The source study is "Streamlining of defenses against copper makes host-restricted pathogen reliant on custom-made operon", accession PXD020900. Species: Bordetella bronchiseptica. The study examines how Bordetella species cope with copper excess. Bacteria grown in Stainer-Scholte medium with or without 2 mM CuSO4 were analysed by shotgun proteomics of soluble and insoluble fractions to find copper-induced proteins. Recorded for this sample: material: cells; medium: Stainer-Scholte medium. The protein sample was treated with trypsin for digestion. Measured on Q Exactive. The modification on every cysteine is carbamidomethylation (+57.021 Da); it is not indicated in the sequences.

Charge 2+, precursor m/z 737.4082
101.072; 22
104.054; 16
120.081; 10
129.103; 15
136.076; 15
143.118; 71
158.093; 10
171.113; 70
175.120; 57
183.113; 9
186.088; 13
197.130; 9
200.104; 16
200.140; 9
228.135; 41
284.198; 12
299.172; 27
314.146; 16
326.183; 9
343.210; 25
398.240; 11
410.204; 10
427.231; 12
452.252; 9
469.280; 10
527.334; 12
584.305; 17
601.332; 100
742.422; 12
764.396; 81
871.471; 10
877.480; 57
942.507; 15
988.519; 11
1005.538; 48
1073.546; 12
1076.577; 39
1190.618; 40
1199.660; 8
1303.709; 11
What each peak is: [(175.12, "y1"), (601.33, "y5"), (764.40, "y6"), (877.48, "y7"), (1005.54, "y8"), (1076.58, "y9"), (1190.62, "y10"), (1303.71, "y11"), (171.11, "b2"), (284.20, "b3"), (398.24, "b4"), (469.28, "b5"), (158.09, "y1-NH3"), (584.31, "y5-NH3"), (988.52, "y8-NH3"), (452.25, "b5-NH3"), (143.12, "a2"), (186.09, "internal NA"), (200.10, "internal AQ"), (200.14, "internal LN-CO"), (228.14, "internal LN"), (299.17, "internal LNA"), (314.15, "internal NAQ"), (427.23, "internal LNAQ"), (101.07, "imm Q"), (136.08, "imm Y")]
Proposed sequence: AVLNAQLYPSLER (prob. 0.99)
Calculated monoisotopic mass: 1472.7987 Da
Intensity explained: 83%
Source protein: Universal stress family protein (L490_1077, A0ABR4RAV6)
Position in protein: 20-32
Residues the ladder does not order: A1-V2, P9-E12
Likely interfering peptide: GKGAPEAEVQAVMAESQALPAR [z=3] - y3 343.21, y5 527.33, y7 742.42, y8 871.47, y9 942.51, y10 1073.55